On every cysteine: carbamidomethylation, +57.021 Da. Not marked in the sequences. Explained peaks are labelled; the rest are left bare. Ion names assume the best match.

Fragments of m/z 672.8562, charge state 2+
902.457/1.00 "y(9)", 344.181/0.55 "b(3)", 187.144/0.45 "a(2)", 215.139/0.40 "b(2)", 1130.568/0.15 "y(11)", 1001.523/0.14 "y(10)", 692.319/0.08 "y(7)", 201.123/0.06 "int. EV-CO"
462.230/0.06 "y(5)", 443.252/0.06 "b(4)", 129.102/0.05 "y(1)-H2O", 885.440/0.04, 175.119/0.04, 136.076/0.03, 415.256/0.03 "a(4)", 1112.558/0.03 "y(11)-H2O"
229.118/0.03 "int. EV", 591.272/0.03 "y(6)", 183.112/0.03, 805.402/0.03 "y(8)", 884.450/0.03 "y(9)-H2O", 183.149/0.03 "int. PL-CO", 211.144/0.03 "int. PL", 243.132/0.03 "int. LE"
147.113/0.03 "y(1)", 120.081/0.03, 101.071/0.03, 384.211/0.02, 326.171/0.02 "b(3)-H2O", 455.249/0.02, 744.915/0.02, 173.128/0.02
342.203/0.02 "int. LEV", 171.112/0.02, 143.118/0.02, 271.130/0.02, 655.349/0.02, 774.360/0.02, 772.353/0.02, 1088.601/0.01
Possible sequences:
1. TLEVPLTEGSGNK - secure
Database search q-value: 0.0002; Precursor neutral mass: 1343.698 Da; Order taken from the database: T1-L2, G9-N12

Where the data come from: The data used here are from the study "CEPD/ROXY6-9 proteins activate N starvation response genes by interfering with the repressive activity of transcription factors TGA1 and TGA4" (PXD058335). Taxonomy: Arabidopsis thaliana. The sample: strain: Col-0; material: root; treatment: biotin 150 µM, 1 h; extract: streptavidin pull-down of biotinylated proteins. Cleaved with trypsin. Instrument of acquisition: Q Exactive HF. Multiply charged fragments may be listed at their singly charged m/z, since the data were charge-deconvoluted.